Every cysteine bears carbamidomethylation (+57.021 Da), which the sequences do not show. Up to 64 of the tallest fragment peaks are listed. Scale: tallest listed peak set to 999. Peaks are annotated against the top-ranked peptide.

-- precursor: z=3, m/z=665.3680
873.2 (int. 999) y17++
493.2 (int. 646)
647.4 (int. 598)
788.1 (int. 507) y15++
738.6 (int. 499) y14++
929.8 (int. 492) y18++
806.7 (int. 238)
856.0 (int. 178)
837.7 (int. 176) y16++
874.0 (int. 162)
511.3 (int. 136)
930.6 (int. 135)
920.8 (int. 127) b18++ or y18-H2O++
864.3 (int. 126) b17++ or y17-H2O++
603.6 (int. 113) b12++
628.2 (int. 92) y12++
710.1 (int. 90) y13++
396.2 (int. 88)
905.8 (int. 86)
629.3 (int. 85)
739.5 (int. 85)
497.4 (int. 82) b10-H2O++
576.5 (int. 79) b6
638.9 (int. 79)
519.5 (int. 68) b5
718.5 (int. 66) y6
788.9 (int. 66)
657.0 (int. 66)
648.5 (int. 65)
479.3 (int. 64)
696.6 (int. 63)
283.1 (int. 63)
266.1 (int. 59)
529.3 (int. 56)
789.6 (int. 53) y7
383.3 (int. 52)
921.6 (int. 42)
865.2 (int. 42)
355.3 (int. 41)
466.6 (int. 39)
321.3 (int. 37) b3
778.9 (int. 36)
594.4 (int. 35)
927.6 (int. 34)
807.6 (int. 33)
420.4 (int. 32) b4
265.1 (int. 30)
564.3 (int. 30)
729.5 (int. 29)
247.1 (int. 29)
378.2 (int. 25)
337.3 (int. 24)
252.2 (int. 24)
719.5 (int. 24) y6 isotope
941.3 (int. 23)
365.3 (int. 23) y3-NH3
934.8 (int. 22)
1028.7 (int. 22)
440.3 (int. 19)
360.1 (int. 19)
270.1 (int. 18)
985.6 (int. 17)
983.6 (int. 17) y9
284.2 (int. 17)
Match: K[Label:13C(6)15N(2)]IAVVGYGSQGHAHAQNLK[Label:13C(6)15N(2)]
Reliability: confident
Calculated monoisotopic mass: 1993.0828 Da
Precursor mass error: -0.3 ppm
Intensity explained: 50%
Bond coverage: 10 of 18
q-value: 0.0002
Taxon: Staphylococcus aureus
Measured neutral mass: 1993.082 Da
Order taken from the database: G8-Q10, G11-H12, H14-K19

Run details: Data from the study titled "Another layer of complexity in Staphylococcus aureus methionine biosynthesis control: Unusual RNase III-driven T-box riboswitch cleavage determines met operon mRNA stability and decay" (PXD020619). Species of origin: Staphylococcus aureus subsp. aureus str. Newman. Conditions of this sample: strain: Newman; material: cells; medium: chemically defined medium without methionine; treatment: methionine addition after methionine deprivation; dose: 10 mM methionine. The enzyme used for digestion was trypsin. Fragments were measured at unit resolution, so match them within 0.5 m/z.